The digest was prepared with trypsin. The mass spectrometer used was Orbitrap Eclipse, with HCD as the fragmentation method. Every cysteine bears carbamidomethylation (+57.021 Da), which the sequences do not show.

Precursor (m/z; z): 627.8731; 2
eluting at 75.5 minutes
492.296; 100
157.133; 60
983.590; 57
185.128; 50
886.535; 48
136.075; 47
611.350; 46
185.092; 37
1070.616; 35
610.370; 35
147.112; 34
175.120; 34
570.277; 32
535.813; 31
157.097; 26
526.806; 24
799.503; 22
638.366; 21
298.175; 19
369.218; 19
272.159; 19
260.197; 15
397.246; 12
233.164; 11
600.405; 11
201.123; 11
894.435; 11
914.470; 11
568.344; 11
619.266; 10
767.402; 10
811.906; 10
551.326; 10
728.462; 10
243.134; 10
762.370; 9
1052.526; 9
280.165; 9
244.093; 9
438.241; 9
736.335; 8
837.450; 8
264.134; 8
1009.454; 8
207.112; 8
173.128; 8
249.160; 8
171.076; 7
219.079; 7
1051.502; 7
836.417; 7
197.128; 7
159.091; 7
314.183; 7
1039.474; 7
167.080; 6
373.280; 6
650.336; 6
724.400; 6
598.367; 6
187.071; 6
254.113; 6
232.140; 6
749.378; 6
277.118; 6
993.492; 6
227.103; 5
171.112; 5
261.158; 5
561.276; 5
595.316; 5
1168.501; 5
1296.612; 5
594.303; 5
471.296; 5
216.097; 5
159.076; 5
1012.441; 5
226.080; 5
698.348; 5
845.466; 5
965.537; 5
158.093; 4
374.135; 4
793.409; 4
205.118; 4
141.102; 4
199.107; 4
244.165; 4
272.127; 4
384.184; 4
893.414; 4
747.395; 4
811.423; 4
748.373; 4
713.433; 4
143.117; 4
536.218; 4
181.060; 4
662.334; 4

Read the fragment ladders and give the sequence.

From precursor m/z 627.8731 and charge 2+, the neutral mass comes to 1253.732 Da.

y-ion ladder, read starting at the C-terminus, from H2O plus a proton (19.018):
y1 147.112: +128.094 = K
y2 260.197: +113.085 = L/I
y3 373.280: +113.083 = L/I
y5 600.405: +227.125 = a mass that would fit A + R, or L/I + N, or Q + V
y6 728.462: +128.057 = Q
y7 799.503: +71.041 = A
y8 886.535: +87.032 = S
y9 983.590: +97.055 = P
y10 1070.616: +87.026 = S
Beyond the last y ion, up to the whole peptide (MH+): 184.12 = a mass that would fit A + L/I

b series | from N-terminus | start H+ (1.007):
b2 185.128: +184.121 = a mass that would fit A + L/I
b3 272.159: +87.031 = S
b4 369.218: +97.059 = P

Partial sequence: <gap 184.121>SPSAQ<gap 227.125>LLK. Each L may be isoleucine.

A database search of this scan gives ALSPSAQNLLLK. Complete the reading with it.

AL accounts for the 184.121 gap (calc. 184.121).
NL accounts for the 227.125 gap (calc. 227.127).
The peptide's calculated mass is 1253.734 Da.

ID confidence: 99%
Identified fragments: 492.296 [y9^2+], 157.133 [a2], 983.590 [y9], 185.128 [b2], 886.535 [y8], 185.092 [int SP], 1070.616 [y10], 147.112 [y1], 535.813 [y10^2+], 157.097 [int SP-CO], 526.806 [y10-H2O^2+], 799.503 [y7], 298.175 [int LSP], 369.218 [b4], 272.159 [b3], 260.197 [y2], 600.405 [y5], 201.123 [int LS], 728.462 [y6], 280.165 [int LSP-H2O], 173.128 [int LS-CO], 167.080 [int SP-H2O], 373.280 [y3], 159.076 [int SA], 244.165 [a3], 384.184 [int PSAQ]